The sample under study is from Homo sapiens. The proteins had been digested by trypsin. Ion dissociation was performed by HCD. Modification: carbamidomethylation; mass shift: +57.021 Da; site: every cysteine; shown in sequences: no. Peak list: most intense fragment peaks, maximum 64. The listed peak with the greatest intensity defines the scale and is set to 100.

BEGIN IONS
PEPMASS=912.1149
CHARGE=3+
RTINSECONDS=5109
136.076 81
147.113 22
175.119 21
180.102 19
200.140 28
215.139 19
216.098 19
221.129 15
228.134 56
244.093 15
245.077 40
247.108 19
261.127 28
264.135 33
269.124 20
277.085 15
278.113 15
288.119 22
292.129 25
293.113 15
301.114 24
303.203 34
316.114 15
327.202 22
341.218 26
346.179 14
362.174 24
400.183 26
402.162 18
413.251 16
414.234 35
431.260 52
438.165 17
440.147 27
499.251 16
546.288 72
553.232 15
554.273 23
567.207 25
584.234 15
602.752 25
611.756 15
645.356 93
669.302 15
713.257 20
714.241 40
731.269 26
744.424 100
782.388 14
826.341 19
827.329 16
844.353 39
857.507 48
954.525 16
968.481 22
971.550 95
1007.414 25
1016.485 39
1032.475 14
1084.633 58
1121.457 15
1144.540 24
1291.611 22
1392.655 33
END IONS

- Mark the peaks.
  y_1 +K 147.113 | y_3 +GV 303.203 | y_4 +Q 431.260 | y_5 +D 546.288 | y_6 +V 645.356 | y_7 +V 744.424 | y_8 +L 857.507 | y_9 +N 971.550 | y_10 +L 1084.633 | b_2 +QY 292.129 | b_4 +YE 584.234 | b_5 +M(ox) 731.269 | b_6 +L 844.353 | b_7 +Y 1007.414 | b_8 +N 1121.457 | y_4-H2O 413.251 | y_4-NH3 414.234 | y_9-NH3 954.525 | b_3-NH3 438.165 | b_4-NH3 567.207 | b_5-H2O 713.257 | b_5-NH3 714.241 | b_6-H2O 826.341 | b_6-NH3 827.329 | a_2 264.135 | int(LN-CO) 200.140 | int(NT) 216.098 | int(LN) 228.134 | int(DQ) 244.093 | int(DE) 245.077 | int(M(ox)L) 261.127 | int(EM(ox)) 277.085 | int(YN) 278.113 | int(TAD) 288.119 | int(YE) 293.113 | int(DQG) 301.114 | int(ADE) 316.114 | int(NLV) 327.202 | int(LLN) 341.218 | int(VDQG) 400.183 | int(NTAD) 402.162 | int(YEM(ox)) 440.147 | int(YEM(ox)L) 553.232 | immonium Y 136.076

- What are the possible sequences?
  - QYYEM(ox)LYNTADELLNLVVDQGVK	99%

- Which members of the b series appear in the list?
  b2, b4, b5, b6, b7 and b8.

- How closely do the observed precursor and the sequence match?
  The theoretical value, m/z 912.1142, yields a relative error of +0.8 ppm.